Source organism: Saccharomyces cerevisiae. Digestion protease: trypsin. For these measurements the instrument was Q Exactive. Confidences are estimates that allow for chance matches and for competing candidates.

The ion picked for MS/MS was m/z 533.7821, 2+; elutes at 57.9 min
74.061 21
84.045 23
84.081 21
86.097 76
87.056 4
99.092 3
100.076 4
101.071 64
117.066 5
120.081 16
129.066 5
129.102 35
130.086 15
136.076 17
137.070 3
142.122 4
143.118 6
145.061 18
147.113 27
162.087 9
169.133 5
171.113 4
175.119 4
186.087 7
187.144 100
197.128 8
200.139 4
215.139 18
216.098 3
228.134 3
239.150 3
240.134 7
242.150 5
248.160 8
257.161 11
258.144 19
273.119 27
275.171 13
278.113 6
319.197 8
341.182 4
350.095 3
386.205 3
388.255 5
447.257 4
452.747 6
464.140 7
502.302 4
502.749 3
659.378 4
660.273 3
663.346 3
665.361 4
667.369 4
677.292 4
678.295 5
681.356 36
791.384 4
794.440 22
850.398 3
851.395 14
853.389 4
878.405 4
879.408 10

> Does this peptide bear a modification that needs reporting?
No, nothing to report.

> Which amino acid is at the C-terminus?
K, that is, lysine.

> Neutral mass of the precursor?
By the relation M = (m/z − 1.00728) × 2, M is 1065.550 Da.

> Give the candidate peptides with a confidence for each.
SGQLFSQATK, probability 0.99

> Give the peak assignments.
* 147.113 = y(1)
* 248.160 = y(2)
* 319.197 = y(3)
* 447.257 = y(4)
* 681.356 = y(6)
* 341.182 = y(6)++
* 794.440 = y(7)
* 145.061 = b(2)
* 273.119 = b(3)
* 386.205 = b(4)
* 129.102 = y(1)-H2O
* 130.086 = y(1)-NH3
* 663.346 = y(6)-H2O
* 452.747 = y(8)-H2O++
* 117.066 = a(2)
* 74.061 = imm(T)
* 84.045 = imm(Q-NH3)
* 84.081 = imm(K-NH3)
* 86.097 = imm(L/I)
* 101.071 = imm(Q)
* 120.081 = imm(F)

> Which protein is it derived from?
Importin subunit beta-1 (KAP95, Q06142), residues 836 to 845.

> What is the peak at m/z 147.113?
That peak, m/z 147.113, is y(1): the last residue (K), charge 1+.